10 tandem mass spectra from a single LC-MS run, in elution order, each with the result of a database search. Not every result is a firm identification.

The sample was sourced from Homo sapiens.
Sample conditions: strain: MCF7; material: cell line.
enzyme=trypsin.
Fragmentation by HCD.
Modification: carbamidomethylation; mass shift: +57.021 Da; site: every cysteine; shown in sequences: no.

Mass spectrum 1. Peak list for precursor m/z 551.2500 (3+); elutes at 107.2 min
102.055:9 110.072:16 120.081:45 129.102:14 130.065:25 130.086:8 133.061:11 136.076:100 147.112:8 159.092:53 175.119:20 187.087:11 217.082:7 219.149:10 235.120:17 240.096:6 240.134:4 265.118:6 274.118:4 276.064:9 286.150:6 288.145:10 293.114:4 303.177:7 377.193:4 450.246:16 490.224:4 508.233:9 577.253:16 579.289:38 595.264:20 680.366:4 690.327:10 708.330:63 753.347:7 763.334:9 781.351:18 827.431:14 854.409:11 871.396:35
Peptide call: HPAAMSWYEEFQR
Confidence: 0.99
Error: +2.0 ppm
Intensity explained: 80%
Residues whose order the peaks leave open: H1-P2
Ion assignments:
136.076  immonium Y
708.330  y5
159.092  immonium W
120.081  immonium F
579.289  y4
871.396  y6
595.264  b6
175.119  y1
781.351  b7
235.120  b2
450.246  y3
577.253  b6-18
110.072  immonium H
288.145  b3-18
690.327  y5-18
763.334  b7-18
102.055  immonium E
508.233  b5
753.347  a7
303.177  y2
265.118  internal YE-28
286.150  y2-17
240.134  internal PAA
377.193  b4
293.114  internal YE
490.224  b5-18
274.118  internal SW

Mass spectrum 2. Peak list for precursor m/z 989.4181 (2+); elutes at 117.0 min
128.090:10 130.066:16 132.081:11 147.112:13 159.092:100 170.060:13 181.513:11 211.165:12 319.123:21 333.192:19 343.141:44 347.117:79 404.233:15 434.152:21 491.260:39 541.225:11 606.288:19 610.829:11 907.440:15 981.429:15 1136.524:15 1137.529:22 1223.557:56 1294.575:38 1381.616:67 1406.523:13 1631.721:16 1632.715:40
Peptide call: WCSYSASNN(+0.98)STIDSAWK
Confidence: 0.70
Other candidates: WCSYSASN(+0.98)NSTIDSAWK (confidence 0.30)
Ion assignments under the best match:
159.092  immonium W
347.117  b2
1381.616  y13
1223.557  y11
491.260  y4
1294.575  y12
319.123  a2
434.152  b3
606.288  y5
333.192  y2
1631.721  y15
1136.524  y10
404.233  y3
907.440  y8
147.112  y1

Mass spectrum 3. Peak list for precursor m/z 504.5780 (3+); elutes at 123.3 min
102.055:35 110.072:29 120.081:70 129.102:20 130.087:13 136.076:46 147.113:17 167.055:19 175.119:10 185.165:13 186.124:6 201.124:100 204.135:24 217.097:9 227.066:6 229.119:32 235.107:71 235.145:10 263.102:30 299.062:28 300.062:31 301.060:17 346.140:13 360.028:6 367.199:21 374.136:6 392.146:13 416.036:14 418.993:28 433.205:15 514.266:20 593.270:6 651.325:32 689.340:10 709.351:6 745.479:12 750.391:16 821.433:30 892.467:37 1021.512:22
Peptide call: VEN(+0.98)FEAAVHFYGK
Confidence: 0.98
Error: +1.9 ppm
Intensity explained: 73%
Residues whose order the peaks leave open: V1-E2, N3-F4
Ion assignments:
201.124  a2
235.107  internal N(+0.98)F-28
120.081  immonium F
136.076  immonium Y
892.467  y8
102.055  immonium E
229.119  b2
651.325  y5
263.102  internal N(+0.98)F
821.433  y7
110.072  immonium H
204.135  y2
1021.512  y9
367.199  y3
129.102  y1-18
514.266  y4
147.113  y1
750.391  y6
392.146  internal EN(+0.98)F
130.087  y1-17
186.124  y2-18
374.136  internal EN(+0.98)F-18

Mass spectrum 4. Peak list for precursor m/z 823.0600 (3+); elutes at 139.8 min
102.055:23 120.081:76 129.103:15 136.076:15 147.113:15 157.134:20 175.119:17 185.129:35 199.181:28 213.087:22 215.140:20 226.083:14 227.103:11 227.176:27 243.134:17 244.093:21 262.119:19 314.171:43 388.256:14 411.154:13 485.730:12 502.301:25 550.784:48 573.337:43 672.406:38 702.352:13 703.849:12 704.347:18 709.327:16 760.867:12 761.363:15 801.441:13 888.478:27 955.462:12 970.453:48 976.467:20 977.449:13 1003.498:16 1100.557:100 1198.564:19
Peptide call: LIFQNCAEFNEPDSEVANAGIK isolated at M+1
Confidence: 0.90
Intensity explained: 62%
Residues whose order the peaks leave open: F3-Q4, N5-E8, F9-E11, A17-N18, A19-I21
Ion assignments:
1100.557  y11
120.081  immonium F
550.784  y11^2+
573.337  y6
672.406  y7
199.181  a2
227.176  b2
888.478  y9
502.301  b4
102.055  immonium E
213.087  internal PD
244.093  internal NE
976.467  b8
262.119  internal FN
1003.498  y10
129.103  y1-18
147.113  y1
388.256  y4
226.083  internal NE-18
801.441  y8
227.103  internal EP

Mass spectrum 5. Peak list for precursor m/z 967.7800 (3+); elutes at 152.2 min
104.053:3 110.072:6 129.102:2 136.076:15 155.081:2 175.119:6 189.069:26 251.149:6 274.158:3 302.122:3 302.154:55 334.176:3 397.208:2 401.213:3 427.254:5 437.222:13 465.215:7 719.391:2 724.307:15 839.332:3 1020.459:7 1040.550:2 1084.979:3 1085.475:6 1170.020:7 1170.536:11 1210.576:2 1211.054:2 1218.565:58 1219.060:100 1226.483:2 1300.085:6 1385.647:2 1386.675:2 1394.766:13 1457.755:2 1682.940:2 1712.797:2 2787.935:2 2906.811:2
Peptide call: MGLYPGLEGFRPVEQCNLDYCPER isolated at M+1
Confidence: 0.90
Intensity explained: 86%
Residues whose order the peaks leave open: M1-G2, G6-L7, G9-Q15, C16-L18, P22-E23
Ion assignments:
1219.060  y20^2+ iso1
1218.565  y20^2+
302.154  b3
189.069  b2
724.307  y5
136.076  immonium Y
437.222  a4
1170.536  b20^2+
1170.020  y19^2+
1020.459  y16^2+
465.215  b4
175.119  y1
1300.085  y21^2+
1085.475  y17^2+ iso1
104.053  immonium M
274.158  a3
839.332  y6
1084.979  y17^2+
401.213  y3
334.176  internal GLY
397.208  internal PGLE
155.081  internal PG
1226.483  y9

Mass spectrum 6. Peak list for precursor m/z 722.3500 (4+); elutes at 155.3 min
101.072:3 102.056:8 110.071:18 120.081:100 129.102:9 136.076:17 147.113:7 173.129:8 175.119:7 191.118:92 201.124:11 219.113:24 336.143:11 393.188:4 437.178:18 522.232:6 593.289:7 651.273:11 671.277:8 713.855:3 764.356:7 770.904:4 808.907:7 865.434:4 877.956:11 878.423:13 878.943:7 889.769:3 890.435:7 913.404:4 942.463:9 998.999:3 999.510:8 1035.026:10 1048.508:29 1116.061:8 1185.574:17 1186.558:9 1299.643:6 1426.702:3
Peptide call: AFPSDHYAIESQLQLHGLNIEESMR isolated at M+1
Confidence: 0.65
Other candidates: AFPSDHYAIESQ(+0.98)LQLHGLNIEESMR (confidence 0.20)
Ion assignments under the best match:
120.081  immonium F
191.118  a2
1048.508  y9
219.113  b2
437.178  internal PSDH
110.071  immonium H
1185.574  y10
136.076  immonium Y
651.273  y5
877.956  y15^2+
942.463  y16^2+
102.056  immonium E
671.277  internal PSDHYA
1116.061  y19^2+
593.289  y10^2+
175.119  y1
764.356  y6
522.232  y4
393.188  y3
998.999  y17^2+
101.072  immonium Q
889.769  y23^3+
713.855  y12^2+
1426.702  y12

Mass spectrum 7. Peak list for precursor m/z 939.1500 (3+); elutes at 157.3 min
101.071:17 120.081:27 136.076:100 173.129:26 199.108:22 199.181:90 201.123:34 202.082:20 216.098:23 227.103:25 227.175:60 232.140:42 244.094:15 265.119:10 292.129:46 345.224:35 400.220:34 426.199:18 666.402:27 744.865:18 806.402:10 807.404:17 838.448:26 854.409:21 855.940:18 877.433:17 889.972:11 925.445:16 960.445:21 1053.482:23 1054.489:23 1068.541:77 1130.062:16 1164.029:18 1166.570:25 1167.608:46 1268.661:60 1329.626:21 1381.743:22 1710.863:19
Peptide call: LLENSSFEAINSQLTVETGDAHIIGR isolated at M+1
Confidence: 0.90
Intensity explained: 57%
Residues whose order the peaks leave open: E3-I10, N11-Q13, E17-T18, G19-D20, A21-I23, G25-R26
Ion assignments:
199.181  a2
1068.541  y10
227.175  b2
1268.661  y12
1167.608  y11
232.140  y2
345.224  y3
201.123  internal TV
666.402  y6
120.081  immonium F
838.448  y8
173.129  internal TV-28
216.098  internal SQ
1381.743  y13
202.082  internal NS
1710.863  y16
855.940  y16^2+
101.071  immonium Q
244.094  internal EN

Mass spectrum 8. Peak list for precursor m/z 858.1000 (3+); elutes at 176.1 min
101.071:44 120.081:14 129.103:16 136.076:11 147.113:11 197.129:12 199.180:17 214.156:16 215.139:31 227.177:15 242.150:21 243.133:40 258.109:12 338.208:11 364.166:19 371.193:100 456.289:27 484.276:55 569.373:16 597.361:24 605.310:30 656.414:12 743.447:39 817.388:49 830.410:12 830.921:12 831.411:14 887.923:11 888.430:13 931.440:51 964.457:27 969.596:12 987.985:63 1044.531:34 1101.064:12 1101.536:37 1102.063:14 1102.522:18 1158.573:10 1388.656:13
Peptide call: LEQLILSDTGISSLHFPDAGIGCK isolated at M+1
Confidence: 0.90
Intensity explained: 75%
Residues whose order the peaks leave open: L1-E2, T9-I11, S12-H15, P17-D18, A19-I21, G22-C23
Ion assignments:
371.193  b3
987.985  y19^2+
484.276  b4
931.440  y18^2+
817.388  y8
101.071  immonium Q
243.133  b2
1044.531  y20^2+
215.139  a2
605.310  y6
964.457  y9
597.361  b5
242.150  internal QL
364.166  y3
199.180  internal LI-28
129.103  y1-18
214.156  internal QL-28
227.177  internal LI
120.081  immonium F
888.430  y17^2+ iso1
1388.656  y13
258.109  internal EQ
1101.064  y21^2+
830.410  y16^2+
887.923  y17^2+
147.113  y1

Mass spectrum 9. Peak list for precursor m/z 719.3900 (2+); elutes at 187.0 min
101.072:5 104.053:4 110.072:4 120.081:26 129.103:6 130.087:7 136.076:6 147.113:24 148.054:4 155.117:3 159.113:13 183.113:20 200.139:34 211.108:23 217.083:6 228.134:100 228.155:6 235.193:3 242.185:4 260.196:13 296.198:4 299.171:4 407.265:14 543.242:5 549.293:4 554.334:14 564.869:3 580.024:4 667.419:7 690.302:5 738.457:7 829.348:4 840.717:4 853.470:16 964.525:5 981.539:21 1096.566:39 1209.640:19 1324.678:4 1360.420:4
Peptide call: LNIDQDALFFLK isolated at M+1
Confidence: 0.90
Intensity explained: 77%
Residues whose order the peaks leave open: L1-N2
Ion assignments:
228.134  b2
1096.566  y9
200.139  a2
120.081  immonium F
147.113  y1
211.108  b2-17
981.539  y8
1209.640  y10
853.470  y7
407.265  y3
554.334  y4
260.196  y2
738.457  y6
667.419  y5
130.087  y1-17
129.103  y1-18
101.072  immonium Q
964.525  y8-17
242.185  y2-18

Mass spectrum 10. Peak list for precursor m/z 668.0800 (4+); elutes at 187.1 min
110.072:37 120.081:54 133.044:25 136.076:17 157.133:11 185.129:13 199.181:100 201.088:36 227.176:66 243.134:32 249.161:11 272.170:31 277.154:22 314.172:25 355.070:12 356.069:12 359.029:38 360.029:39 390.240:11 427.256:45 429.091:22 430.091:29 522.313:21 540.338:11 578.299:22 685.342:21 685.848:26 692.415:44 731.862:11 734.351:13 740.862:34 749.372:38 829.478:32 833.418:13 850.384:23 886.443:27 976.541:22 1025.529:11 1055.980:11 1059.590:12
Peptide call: ILEAIENDCIQDFMFHGIHLPR isolated at M+1
Confidence: 0.60
Other candidates: ILEAIEN(+0.98)DCIQDFMFHGIHLPR (confidence 0.30)
Ion assignments under the best match:
199.181  a2
227.176  b2
120.081  immonium F
427.256  b4
692.415  y6
749.372  y12^2+
110.072  immonium H
201.088  internal EA
740.862  y12-17^2+
243.134  internal LE
829.478  y7
272.170  y2
685.848  y11^2+ iso1
314.172  internal LEA
133.044  immonium C(cam)
976.541  y8
685.342  y11^2+
522.313  y4
185.129  internal AI
540.338  b5
1055.980  y17-18^2+
157.133  internal AI-28